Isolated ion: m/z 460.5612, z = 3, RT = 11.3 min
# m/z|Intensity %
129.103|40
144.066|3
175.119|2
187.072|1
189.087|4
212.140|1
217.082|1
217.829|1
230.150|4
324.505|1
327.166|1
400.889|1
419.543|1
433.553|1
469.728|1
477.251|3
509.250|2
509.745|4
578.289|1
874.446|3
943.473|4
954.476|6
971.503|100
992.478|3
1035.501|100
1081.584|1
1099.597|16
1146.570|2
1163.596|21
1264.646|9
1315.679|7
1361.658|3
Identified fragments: [(175.119, "y1"), (578.289, "y6"), (469.728, "y9++"), (1035.501, "y10"), (1163.596, "y11"), (1264.646, "y12"), (217.082, "b2"), (874.446, "y9-CH4SO"), (971.503, "y10-CH4SO"), (509.745, "y10-NH3++"), (1099.597, "y11-CH4SO"), (1146.570, "y11-NH3"), (327.166, "b3-H2O"), (189.087, "a2"), (212.140, "int TK-H2O"), (230.150, "int TK")]
Call: DTKPM(ox)GRSGATSR (99%)
PTMs: oxidation on M5; Molecular formula: C53H94N20O21S; Error: -0.4 ppm; Matched intensity: 77%; Cleavages seen: 6 of 12; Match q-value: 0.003; Protein: Induced myeloid leukemia cell differentiation protein Mcl-1 (MCL1, Q07820); Species: Homo sapiens; Observed mass: 1378.662 Da; Residues the ladder does not order: M5-R7, S8-S12

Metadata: Species sampled: Homo sapiens. The sample: extract: MHC class I immunoprecipitated peptides. Prep note: protease digestion skipped. The instrument was orbitrap.